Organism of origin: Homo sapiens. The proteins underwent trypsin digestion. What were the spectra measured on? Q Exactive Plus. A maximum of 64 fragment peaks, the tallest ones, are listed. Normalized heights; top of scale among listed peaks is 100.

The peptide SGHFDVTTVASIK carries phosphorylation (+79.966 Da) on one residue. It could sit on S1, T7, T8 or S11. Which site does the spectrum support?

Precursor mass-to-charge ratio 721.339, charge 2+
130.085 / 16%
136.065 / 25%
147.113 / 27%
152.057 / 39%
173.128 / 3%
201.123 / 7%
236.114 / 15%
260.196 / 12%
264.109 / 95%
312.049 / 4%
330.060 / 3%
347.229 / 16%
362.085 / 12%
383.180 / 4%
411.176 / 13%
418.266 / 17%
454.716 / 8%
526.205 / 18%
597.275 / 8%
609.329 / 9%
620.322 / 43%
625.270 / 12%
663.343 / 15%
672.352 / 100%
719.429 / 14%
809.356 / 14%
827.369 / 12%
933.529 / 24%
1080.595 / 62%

Evidence: y7+ at 719.429, y9+ at 933.529 and y10+ at 1080.595. Fits S1. Does not fit T7. Take y7+ at 719.429, y9+ at 933.529 and y10+ at 1080.595: this evidence fits S1 and not T8. A fit to y4+ at 418.266, y9+ at 933.529 and y10+ at 1080.595 is obtained with S1 and not with S11. The residue carrying it is S1: S[Phospho]GHFDVTTVASIK.

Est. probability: 0.99
Peak labels: 672.352 [precursor-H3PO4++], 264.109 [b3-H3PO4+], 1080.595 [y10+], 147.113 [y1+], 933.529 [y9+], 526.205 [b5-H3PO4+], 418.266 [y4+], 130.085 [y1-NH3+], 347.229 [y3+], 719.429 [y7+], 411.176 [b4-H3PO4+], 362.085 [b3+], 260.196 [y2+], 625.270 [b6-H3PO4+], 827.369 [b8-H3PO4+], 609.329 [y11++], 201.123 [int VT], 173.128 [int VT-CO]